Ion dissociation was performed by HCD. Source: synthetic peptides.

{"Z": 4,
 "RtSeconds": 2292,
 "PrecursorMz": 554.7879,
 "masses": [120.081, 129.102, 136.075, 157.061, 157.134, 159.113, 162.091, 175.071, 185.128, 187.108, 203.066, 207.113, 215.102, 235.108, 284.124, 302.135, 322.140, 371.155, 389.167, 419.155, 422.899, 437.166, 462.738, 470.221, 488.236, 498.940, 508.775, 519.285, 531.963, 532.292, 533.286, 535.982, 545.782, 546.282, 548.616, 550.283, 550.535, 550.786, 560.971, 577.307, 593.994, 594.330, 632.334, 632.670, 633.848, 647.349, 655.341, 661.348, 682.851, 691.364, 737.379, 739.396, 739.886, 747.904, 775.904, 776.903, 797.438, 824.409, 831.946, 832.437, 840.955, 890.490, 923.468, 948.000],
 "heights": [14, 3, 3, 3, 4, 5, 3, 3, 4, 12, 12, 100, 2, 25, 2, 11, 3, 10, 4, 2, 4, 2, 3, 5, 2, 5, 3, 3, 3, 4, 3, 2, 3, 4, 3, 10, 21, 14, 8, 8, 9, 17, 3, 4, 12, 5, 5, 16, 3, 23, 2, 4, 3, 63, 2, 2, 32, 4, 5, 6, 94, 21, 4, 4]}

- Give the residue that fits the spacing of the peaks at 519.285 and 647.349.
  It works out to 128.064, which fits glutamine (Q) (residue mass 128.059).

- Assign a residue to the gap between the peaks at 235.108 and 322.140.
  Peak-to-peak difference 87.032; matches serine (S), residue mass 87.032.

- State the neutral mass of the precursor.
  In daltons, 2215.122, from (m/z − 1.00728) × 4.

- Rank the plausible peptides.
  SFSDVSVLDLHQQLQSREK, probability 99%

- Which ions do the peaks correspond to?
  519.285  y4
647.349  y5
508.775  y8++
577.307  y9++
633.848  y10++
422.899  y10+++
691.364  y11++
747.904  y12++
498.940  y12+++
797.438  y13++
531.963  y13+++
840.955  y14++
560.971  y14+++
890.490  y15++
593.994  y15+++
948.000  y16++
632.334  y16+++
661.348  y17+++
235.108  b2
322.140  b3
437.166  b4
129.102  y1-H2O
682.851  y11-NH3++
739.396  y12-NH3++
831.946  y14-H2O++
832.437  y14-NH3++
419.155  b4-H2O
207.113  a2
550.283  prec-H2O++++
550.535  prec-NH3++++
159.113  internal VS-CO
175.071  internal SD-CO
187.108  internal VS
203.066  internal SD
215.102  internal DV
284.124  internal SDV-H2O
302.135  internal SDV
389.167  internal SDVS
120.081  imm(F)
550.786  prec-NH3++++ M+1
594.330  y15+++ M+1
632.670  y16+++ M+1

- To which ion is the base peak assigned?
  What appears at m/z 207.113 is a2, namely the first 2 residues (SF), charge 1+, minus CO.

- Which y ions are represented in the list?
  y4, y5, y8, y9, y10, y11, y12, y13, y14, y15, y16 and y17.

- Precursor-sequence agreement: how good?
  The calculated m/z equals 554.7881; accordingly, the error equals -0.4 ppm.

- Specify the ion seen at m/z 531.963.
  m/z 531.963 = y13+++; the last 13 residues (VLDLHQQLQSREK), charge 3+.